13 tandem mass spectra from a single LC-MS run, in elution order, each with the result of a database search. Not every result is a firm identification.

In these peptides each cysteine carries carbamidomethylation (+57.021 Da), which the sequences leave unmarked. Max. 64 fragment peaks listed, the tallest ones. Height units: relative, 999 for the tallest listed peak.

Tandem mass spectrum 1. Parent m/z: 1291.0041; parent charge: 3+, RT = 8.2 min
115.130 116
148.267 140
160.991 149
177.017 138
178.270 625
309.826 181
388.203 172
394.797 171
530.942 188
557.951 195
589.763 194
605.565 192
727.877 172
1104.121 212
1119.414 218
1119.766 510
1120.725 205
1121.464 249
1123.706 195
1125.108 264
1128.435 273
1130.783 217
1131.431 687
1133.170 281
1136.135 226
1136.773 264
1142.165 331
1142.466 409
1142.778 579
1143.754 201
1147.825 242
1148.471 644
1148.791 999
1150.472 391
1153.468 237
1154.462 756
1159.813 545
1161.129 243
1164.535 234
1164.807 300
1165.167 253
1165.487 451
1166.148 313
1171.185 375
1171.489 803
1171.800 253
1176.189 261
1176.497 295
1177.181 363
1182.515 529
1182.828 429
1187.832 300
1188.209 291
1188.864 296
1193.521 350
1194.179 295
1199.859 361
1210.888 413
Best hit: unassigned

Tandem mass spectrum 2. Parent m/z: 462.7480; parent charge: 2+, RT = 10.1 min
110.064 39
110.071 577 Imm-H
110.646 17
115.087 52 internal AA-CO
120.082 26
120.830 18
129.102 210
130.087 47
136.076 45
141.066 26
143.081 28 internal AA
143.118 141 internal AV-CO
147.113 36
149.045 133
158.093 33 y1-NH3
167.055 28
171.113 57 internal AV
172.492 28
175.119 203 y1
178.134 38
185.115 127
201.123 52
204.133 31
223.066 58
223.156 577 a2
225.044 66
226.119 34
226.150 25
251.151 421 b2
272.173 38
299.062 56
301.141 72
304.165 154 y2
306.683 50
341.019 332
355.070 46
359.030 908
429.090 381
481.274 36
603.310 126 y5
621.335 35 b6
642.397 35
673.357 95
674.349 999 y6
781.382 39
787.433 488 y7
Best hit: HLAAVEER [80%]

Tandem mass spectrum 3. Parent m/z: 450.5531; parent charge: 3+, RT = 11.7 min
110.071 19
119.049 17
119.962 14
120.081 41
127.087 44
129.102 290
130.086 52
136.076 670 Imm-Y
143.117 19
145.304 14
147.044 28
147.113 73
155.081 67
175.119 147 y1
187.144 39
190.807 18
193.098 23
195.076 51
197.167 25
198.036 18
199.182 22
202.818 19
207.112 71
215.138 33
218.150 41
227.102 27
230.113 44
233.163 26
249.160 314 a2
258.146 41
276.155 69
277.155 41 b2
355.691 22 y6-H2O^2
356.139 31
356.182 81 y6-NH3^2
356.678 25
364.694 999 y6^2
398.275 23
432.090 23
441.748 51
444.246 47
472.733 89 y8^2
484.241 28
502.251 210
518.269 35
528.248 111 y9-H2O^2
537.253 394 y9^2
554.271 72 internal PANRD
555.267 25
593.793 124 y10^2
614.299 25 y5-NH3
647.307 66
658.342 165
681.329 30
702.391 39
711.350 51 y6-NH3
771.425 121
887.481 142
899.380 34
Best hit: YIETDPANRDR [90%]

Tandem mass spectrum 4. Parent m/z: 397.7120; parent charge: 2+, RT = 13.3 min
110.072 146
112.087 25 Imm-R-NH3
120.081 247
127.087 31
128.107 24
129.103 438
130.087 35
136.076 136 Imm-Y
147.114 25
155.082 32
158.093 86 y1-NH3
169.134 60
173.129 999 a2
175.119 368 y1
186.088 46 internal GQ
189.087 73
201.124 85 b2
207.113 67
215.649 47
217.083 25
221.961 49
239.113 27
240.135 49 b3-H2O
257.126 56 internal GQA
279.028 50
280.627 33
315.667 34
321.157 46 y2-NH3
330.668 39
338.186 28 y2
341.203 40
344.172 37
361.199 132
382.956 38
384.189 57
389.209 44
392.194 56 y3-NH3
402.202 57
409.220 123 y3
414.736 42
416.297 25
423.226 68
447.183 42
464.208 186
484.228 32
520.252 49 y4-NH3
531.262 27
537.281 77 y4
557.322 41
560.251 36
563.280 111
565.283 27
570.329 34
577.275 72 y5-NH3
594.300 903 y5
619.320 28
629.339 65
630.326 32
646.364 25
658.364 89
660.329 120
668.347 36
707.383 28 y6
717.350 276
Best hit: SLGQAYR [98%]

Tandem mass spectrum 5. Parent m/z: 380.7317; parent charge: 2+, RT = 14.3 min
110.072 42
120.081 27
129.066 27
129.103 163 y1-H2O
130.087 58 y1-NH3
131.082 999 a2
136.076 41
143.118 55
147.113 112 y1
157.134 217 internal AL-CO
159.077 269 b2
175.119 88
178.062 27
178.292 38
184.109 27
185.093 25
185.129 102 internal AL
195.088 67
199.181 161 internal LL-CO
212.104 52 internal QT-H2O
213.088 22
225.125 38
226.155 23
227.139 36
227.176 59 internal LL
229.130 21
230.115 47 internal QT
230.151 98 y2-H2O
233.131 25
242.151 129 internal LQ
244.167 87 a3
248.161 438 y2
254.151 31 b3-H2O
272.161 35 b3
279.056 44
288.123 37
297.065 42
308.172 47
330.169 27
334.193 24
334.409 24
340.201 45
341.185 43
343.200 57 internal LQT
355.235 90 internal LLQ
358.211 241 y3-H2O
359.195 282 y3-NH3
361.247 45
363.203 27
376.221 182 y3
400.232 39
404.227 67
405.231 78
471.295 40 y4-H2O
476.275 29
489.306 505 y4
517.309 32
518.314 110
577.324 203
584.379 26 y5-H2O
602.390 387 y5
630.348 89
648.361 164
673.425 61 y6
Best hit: SALLQTK [95%]

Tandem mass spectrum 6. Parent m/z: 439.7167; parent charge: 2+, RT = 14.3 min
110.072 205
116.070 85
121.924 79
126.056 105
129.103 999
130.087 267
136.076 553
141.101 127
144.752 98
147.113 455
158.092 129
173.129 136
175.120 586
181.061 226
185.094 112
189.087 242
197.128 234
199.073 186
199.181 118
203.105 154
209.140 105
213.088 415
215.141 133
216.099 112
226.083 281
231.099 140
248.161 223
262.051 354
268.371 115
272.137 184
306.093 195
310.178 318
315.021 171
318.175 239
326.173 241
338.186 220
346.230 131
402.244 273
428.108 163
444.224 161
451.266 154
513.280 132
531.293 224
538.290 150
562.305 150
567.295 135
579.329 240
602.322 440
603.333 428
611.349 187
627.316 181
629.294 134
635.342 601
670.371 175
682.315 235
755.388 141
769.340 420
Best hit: unassigned

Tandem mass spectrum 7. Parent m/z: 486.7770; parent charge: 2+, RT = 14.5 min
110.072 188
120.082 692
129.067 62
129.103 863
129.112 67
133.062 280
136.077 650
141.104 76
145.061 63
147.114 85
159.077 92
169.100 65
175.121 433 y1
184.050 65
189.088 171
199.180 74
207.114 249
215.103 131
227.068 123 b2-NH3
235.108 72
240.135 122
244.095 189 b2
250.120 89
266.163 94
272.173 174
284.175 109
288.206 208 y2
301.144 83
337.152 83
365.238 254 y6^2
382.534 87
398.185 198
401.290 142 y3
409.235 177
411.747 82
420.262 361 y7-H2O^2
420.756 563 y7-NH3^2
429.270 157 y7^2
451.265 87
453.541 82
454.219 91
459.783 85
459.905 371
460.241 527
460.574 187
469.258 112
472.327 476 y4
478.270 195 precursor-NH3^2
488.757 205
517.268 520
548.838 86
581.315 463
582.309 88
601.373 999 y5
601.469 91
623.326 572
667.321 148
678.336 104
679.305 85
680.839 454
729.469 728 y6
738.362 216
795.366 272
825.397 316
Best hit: DQKEALLR [98%]

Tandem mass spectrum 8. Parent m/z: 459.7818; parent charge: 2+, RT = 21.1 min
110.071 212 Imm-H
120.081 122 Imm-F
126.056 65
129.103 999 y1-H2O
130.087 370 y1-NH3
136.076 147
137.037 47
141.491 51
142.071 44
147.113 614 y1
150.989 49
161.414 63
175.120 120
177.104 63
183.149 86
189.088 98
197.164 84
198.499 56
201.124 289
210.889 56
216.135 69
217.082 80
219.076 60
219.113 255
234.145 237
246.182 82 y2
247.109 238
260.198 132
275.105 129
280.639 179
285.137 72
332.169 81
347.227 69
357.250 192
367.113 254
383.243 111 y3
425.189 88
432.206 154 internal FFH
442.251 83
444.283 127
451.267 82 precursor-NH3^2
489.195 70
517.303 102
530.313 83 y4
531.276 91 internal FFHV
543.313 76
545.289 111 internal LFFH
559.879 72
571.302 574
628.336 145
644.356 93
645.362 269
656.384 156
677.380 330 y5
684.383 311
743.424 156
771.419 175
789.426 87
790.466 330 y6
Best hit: KLFFHVK [95%]

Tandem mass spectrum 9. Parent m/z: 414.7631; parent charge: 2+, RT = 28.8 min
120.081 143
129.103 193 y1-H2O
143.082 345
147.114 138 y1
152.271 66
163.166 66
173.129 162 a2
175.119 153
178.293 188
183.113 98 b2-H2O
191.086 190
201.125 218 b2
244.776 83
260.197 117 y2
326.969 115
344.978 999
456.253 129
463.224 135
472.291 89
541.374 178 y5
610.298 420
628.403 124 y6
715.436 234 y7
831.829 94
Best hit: ISSALPLK [90%]

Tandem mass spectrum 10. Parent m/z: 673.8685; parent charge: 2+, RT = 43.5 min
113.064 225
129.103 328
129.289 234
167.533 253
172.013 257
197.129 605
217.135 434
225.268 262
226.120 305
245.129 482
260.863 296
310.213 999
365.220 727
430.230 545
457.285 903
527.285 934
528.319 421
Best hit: none found

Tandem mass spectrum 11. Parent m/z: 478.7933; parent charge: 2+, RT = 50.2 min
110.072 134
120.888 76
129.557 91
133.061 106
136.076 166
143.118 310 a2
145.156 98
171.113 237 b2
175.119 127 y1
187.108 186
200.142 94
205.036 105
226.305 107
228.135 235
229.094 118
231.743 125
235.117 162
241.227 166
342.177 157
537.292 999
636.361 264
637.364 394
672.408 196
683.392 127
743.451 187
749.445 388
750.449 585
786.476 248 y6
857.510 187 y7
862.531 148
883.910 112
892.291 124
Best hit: VARVAWVR [70%]
Apparently also in the isolation window: LGGINNILVPHQR [z=3] - b3 228.135, y4 537.292, y5 636.361, y6 749.445, y7 862.531

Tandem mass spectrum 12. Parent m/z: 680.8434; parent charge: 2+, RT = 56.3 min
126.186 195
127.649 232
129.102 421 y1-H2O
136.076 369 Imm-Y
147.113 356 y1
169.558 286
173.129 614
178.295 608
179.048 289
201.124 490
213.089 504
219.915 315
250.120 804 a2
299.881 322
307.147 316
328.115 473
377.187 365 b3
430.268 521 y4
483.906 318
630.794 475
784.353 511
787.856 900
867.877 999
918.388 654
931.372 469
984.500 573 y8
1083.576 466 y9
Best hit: NYVEVYYPSVK [80%]

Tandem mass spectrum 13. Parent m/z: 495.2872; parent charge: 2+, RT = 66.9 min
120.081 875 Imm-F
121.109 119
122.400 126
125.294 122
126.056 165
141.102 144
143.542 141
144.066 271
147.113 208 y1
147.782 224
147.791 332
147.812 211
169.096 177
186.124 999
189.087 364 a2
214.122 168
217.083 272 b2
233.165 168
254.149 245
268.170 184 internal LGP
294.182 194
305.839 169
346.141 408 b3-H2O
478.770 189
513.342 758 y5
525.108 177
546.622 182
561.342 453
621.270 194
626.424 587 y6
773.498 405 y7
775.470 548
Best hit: DTFLGPVLK [80%]

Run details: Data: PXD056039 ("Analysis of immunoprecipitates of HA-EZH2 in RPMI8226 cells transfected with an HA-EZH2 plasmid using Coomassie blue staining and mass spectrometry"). Species of origin: Homo sapiens. The study seeks proteins that interact with EZH2 in the multiple myeloma cell line RPMI8226. Cells transfected with HA-tagged EZH2 were immunoprecipitated with an anti-HA antibody, the precipitate separated by SDS-PAGE, and stained bands analysed by LC-MS/MS; the two runs appear to be search results for bands containing EZH2 and AP2alpha. Sample details: strain: RPMI8226; material: myeloma cell line immunoprecipitate; genotype: transfected with HA-EZH2 plasmid; treatment: anti-HA immunoprecipitation (bait HA-EZH2); extract: anti-HA immunoprecipitate, SDS-PAGE gel band, trypsin digest. The peptides result from digestion with trypsin. Instrument = LTQ Orbitrap; fragmentation = HCD.